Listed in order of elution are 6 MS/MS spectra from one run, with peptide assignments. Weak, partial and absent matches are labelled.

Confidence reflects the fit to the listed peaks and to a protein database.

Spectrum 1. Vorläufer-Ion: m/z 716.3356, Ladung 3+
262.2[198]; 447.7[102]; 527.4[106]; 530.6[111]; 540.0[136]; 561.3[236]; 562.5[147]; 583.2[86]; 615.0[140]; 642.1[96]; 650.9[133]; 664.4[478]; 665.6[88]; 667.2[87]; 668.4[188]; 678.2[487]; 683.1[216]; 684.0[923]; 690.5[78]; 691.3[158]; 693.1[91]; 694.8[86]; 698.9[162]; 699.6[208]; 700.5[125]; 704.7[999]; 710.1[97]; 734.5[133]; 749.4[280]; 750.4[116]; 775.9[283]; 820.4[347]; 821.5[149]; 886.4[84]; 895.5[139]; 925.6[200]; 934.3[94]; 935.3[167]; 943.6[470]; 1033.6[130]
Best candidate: [+229.1629]-RQSSGSTT[+79.9663]NVASTPSDSR
Confidence: very low
Next best: [+229.1629]-RQSSGS[+79.9663]TTNVASTPSDSR - very low; [+229.1629]-RQSS[+79.9663]GSTTNVASTPSDSR - very low; [+229.1629]-RQS[+79.9663]SGSTTNVASTPSDSR - very low
The site of the modification is ambiguous.
Identified fragments, assuming the first:
262.2[198] = y2; 447.7[102] = unassigned; 527.4[106] = unassigned; 530.6[111] = unassigned; 540.0[136] = unassigned; 561.3[236] = y5; 562.5[147] = unassigned; 583.2[86] = unassigned; 615.0[140] = b9(2+); 642.1[96] = unassigned; 650.9[133] = b11-98(2+); 664.4[478] = b10(2+); 665.6[88] = unassigned; 667.2[87] = unassigned; 668.4[188] = unassigned; 678.2[487] = unassigned; 683.1[216] = unassigned; 684.0[923] = precursor-98(3+); 690.5[78] = unassigned; 691.3[158] = unassigned; 693.1[91] = unassigned; 694.8[86] = unassigned; 698.9[162] = unassigned; 699.6[208] = unassigned; 700.5[125] = unassigned; 704.7[999] = unassigned; 710.1[97] = unassigned; 734.5[133] = b12-18(2+); 749.4[280] = y7; 750.4[116] = y7+i; 775.9[283] = unassigned; 820.4[347] = y8; 821.5[149] = y8+i; 886.4[84] = unassigned; 895.5[139] = unassigned; 925.6[200] = unassigned; 934.3[94] = unassigned; 935.3[167] = unassigned; 943.6[470] = b16(2+); 1033.6[130] = y10

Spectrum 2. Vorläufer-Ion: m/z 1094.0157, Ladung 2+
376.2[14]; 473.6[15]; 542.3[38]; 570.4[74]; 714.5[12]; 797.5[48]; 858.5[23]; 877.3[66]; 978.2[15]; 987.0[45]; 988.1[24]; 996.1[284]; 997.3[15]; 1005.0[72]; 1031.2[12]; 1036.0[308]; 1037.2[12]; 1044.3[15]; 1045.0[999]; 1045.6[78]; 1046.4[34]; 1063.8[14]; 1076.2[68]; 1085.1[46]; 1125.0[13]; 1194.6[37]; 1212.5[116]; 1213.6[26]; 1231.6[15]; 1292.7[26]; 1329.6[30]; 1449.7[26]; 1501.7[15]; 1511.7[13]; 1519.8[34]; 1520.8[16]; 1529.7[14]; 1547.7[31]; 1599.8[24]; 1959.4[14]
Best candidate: [+229.1629]-SRS[+79.9663]PGT[+79.9663]PAGEGSGSPPK[+229.1629]
Confidence: fairly high
Next best: [+229.1629]-S[+79.9663]RSPGT[+79.9663]PAGEGSGSPPK[+229.1629] - very low
The site of the modification is ambiguous.
Molecular formula: C80[13C]8H147N23[15N]2O35P2 | Theoretical neutral mass: 2186.0176 Da | Precursor error: -0.3 ppm
Identified fragments, assuming the first:
376.2[14] = y1; 473.6[15] = unassigned; 542.3[38] = b3-98; 570.4[74] = y3; 714.5[12] = y5; 797.5[48] = unassigned; 858.5[23] = y7; 877.3[66] = b6-98; 978.2[15] = unassigned; 987.0[45] = unassigned; 988.1[24] = unassigned; 996.1[284] = unassigned; 997.3[15] = unassigned; 1005.0[72] = unassigned; 1031.2[12] = unassigned; 1036.0[308] = unassigned; 1037.2[12] = unassigned; 1044.3[15] = unassigned; 1045.0[999] = precursor-98(2+); 1045.6[78] = b8-98; 1046.4[34] = unassigned; 1063.8[14] = unassigned; 1076.2[68] = unassigned; 1085.1[46] = precursor-18(2+); 1125.0[13] = unassigned; 1194.6[37] = y11-18; 1212.5[116] = y11; 1213.6[26] = y11+i; 1231.6[15] = b10-98; 1292.7[26] = unassigned; 1329.6[30] = b10; 1449.7[26] = y14-98; 1501.7[15] = unassigned; 1511.7[13] = unassigned; 1519.8[34] = b14-98; 1520.8[16] = b14-98+i; 1529.7[14] = y14-18; 1547.7[31] = y14; 1599.8[24] = b14-18; 1959.4[14] = unassigned

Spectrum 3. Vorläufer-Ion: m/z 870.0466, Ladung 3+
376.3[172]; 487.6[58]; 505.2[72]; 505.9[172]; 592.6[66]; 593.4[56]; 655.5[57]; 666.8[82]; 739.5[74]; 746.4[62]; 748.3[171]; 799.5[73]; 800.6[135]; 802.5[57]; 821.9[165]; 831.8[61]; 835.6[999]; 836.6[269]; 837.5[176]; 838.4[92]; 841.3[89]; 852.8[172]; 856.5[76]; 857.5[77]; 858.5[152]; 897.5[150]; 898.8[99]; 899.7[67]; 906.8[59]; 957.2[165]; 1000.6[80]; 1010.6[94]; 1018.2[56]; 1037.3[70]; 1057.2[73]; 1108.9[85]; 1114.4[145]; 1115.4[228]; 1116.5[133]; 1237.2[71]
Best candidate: [+229.1629]-ES[+79.9663]ESDQEPEEEIGM[+15.9949]TSEK[+229.1629]
Confidence: low
Next best: [+229.1629]-ESES[+79.9663]DQEPEEEIGM[+15.9949]TSEK[+229.1629] - low
The site of the modification is ambiguous.
Identified fragments, assuming the first:
376.3[172] = y1; 487.6[58] = unassigned; 505.2[72] = unassigned; 505.9[172] = y7(2+); 592.6[66] = y3; 593.4[56] = unassigned; 655.5[57] = unassigned; 666.8[82] = unassigned; 739.5[74] = unassigned; 746.4[62] = unassigned; 748.3[171] = y11(2+); 799.5[73] = unassigned; 800.6[135] = unassigned; 802.5[57] = unassigned; 821.9[165] = unassigned; 831.8[61] = unassigned; 835.6[999] = b13-98(2+); 836.6[269] = unassigned; 837.5[176] = unassigned; 838.4[92] = unassigned; 841.3[89] = unassigned; 852.8[172] = unassigned; 856.5[76] = b12(2+); 857.5[77] = b5; 858.5[152] = unassigned; 897.5[150] = y6; 898.8[99] = unassigned; 899.7[67] = unassigned; 906.8[59] = unassigned; 957.2[165] = unassigned; 1000.6[80] = unassigned; 1010.6[94] = y7; 1018.2[56] = unassigned; 1037.3[70] = unassigned; 1057.2[73] = unassigned; 1108.9[85] = unassigned; 1114.4[145] = b7; 1115.4[228] = unassigned; 1116.5[133] = unassigned; 1237.2[71] = unassigned

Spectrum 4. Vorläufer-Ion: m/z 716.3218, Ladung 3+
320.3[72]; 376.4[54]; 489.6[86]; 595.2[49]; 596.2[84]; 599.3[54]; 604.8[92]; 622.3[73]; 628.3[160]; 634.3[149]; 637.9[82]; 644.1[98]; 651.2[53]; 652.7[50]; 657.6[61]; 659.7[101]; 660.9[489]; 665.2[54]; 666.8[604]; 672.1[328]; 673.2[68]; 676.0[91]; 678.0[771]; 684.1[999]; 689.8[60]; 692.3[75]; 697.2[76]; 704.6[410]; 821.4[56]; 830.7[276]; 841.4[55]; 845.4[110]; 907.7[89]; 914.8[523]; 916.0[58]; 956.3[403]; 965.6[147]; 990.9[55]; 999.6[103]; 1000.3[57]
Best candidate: [+229.1629]-SATSSS[+79.9663]PGSPIHSLETS[+79.9663]L
Confidence: very low
Next best: [+229.1629]-SATSSS[+79.9663]PGS[+79.9663]PIHSLETSL - very low; [+229.1629]-SATSSS[+79.9663]PGSPIHS[+79.9663]LETSL - very low; [+229.1629]-SATS[+79.9663]SSPGSPIHSLETS[+79.9663]L - very low
The site of the modification is ambiguous.
Identified fragments, assuming the first:
320.3[72] = unassigned; 376.4[54] = unassigned; 489.6[86] = unassigned; 595.2[49] = unassigned; 596.2[84] = unassigned; 599.3[54] = unassigned; 604.8[92] = unassigned; 622.3[73] = unassigned; 628.3[160] = unassigned; 634.3[149] = unassigned; 637.9[82] = unassigned; 644.1[98] = unassigned; 651.2[53] = unassigned; 652.7[50] = unassigned; 657.6[61] = unassigned; 659.7[101] = y12(2+); 660.9[489] = b12-98(2+); 665.2[54] = unassigned; 666.8[604] = unassigned; 672.1[328] = unassigned; 673.2[68] = unassigned; 676.0[91] = unassigned; 678.0[771] = unassigned; 684.1[999] = precursor-98(3+); 689.8[60] = unassigned; 692.3[75] = unassigned; 697.2[76] = unassigned; 704.6[410] = b13-98(2+); 821.4[56] = unassigned; 830.7[276] = unassigned; 841.4[55] = unassigned; 845.4[110] = unassigned; 907.7[89] = unassigned; 914.8[523] = unassigned; 916.0[58] = unassigned; 956.3[403] = unassigned; 965.6[147] = unassigned; 990.9[55] = unassigned; 999.6[103] = b17-18(2+); 1000.3[57] = unassigned

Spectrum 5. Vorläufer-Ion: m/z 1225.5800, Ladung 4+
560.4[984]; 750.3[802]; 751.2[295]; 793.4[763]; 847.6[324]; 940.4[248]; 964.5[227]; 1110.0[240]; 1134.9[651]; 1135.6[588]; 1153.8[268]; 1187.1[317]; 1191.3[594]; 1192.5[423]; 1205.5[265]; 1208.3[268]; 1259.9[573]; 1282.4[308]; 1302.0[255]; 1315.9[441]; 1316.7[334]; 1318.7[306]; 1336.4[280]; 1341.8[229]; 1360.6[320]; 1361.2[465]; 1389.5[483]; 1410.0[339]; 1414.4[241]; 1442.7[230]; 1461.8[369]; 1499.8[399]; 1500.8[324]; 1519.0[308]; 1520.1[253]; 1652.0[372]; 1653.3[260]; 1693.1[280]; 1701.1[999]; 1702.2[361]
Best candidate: [+229.1629]-FAMDVPVSELAETDENSDPQIIS[+79.9663]PYENVPSSSFFSAEPSK[+229.1629]
Confidence: medium
Next best: [+229.1629]-FAMDVPVSELAETDENSDPQIISPY[+79.9663]ENVPSSSFFSAEPSK[+229.1629] - very low; [+229.1629]-FAMDVPVSELAETDENS[+79.9663]DPQIISPYENVPSSSFFSAEPSK[+229.1629] - very low
The site of the modification is ambiguous.
Identified fragments, assuming the first:
560.4[984] = y3; 750.3[802] = unassigned; 751.2[295] = unassigned; 793.4[763] = b5; 847.6[324] = y6; 940.4[248] = unassigned; 964.5[227] = unassigned; 1110.0[240] = unassigned; 1134.9[651] = unassigned; 1135.6[588] = unassigned; 1153.8[268] = unassigned; 1187.1[317] = unassigned; 1191.3[594] = unassigned; 1192.5[423] = unassigned; 1205.5[265] = b9; 1208.3[268] = unassigned; 1259.9[573] = b21(2+); 1282.4[308] = unassigned; 1302.0[255] = unassigned; 1315.9[441] = y10; 1316.7[334] = y10+i; 1318.7[306] = b10; 1336.4[280] = unassigned; 1341.8[229] = unassigned; 1360.6[320] = y22(2+); 1361.2[465] = unassigned; 1389.5[483] = b11; 1410.0[339] = unassigned; 1414.4[241] = unassigned; 1442.7[230] = unassigned; 1461.8[369] = y24(2+); 1499.8[399] = y12; 1500.8[324] = y12+i; 1519.0[308] = y25(2+); 1520.1[253] = unassigned; 1652.0[372] = unassigned; 1653.3[260] = unassigned; 1693.1[280] = unassigned; 1701.1[999] = b28(2+); 1702.2[361] = unassigned

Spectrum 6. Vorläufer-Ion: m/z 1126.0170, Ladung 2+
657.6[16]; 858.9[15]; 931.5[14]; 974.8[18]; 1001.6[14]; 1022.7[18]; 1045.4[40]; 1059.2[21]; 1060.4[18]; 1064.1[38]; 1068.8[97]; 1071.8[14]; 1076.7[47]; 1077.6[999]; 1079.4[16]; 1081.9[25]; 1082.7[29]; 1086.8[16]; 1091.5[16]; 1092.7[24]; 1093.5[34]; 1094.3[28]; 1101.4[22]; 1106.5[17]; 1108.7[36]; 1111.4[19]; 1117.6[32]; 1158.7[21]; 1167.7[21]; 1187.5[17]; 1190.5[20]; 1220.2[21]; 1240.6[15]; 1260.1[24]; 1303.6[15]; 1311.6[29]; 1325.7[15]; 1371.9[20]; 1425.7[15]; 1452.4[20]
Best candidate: [+229.1629]-SQS[+79.9663]LTNAFSFSESSFFR
Confidence: very low
Next best: [+229.1629]-S[+79.9663]QSLTNAFSFSESSFFR - very low; [+229.1629]-SQSLT[+79.9663]NAFSFSESSFFR - very low
The site of the modification is ambiguous.
Identified fragments, assuming the first:
657.6[16] = unassigned; 858.9[15] = unassigned; 931.5[14] = unassigned; 974.8[18] = unassigned; 1001.6[14] = unassigned; 1022.7[18] = unassigned; 1045.4[40] = unassigned; 1059.2[21] = unassigned; 1060.4[18] = unassigned; 1064.1[38] = unassigned; 1068.8[97] = unassigned; 1071.8[14] = unassigned; 1076.7[47] = unassigned; 1077.6[999] = unassigned; 1079.4[16] = unassigned; 1081.9[25] = unassigned; 1082.7[29] = unassigned; 1086.8[16] = unassigned; 1091.5[16] = unassigned; 1092.7[24] = unassigned; 1093.5[34] = y9; 1094.3[28] = y9+i; 1101.4[22] = unassigned; 1106.5[17] = unassigned; 1108.7[36] = unassigned; 1111.4[19] = unassigned; 1117.6[32] = unassigned; 1158.7[21] = b8; 1167.7[21] = unassigned; 1187.5[17] = unassigned; 1190.5[20] = unassigned; 1220.2[21] = unassigned; 1240.6[15] = unassigned; 1260.1[24] = unassigned; 1303.6[15] = unassigned; 1311.6[29] = y11; 1325.7[15] = unassigned; 1371.9[20] = unassigned; 1425.7[15] = unassigned; 1452.4[20] = unassigned

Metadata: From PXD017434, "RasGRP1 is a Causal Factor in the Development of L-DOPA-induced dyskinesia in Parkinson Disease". Sample species: Mus musculus. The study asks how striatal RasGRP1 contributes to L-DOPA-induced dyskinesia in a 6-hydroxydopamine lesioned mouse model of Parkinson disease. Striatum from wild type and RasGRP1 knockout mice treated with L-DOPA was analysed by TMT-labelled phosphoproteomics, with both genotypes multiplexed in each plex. Sample details: material: striatum; treatment: L-DOPA; extract: phosphopeptide enrichment (Fe-NTA). Cleaved with trypsin. These are CID spectra acquired on Orbitrap Fusion. The fragment scans are low resolution (about ±0.5 m/z).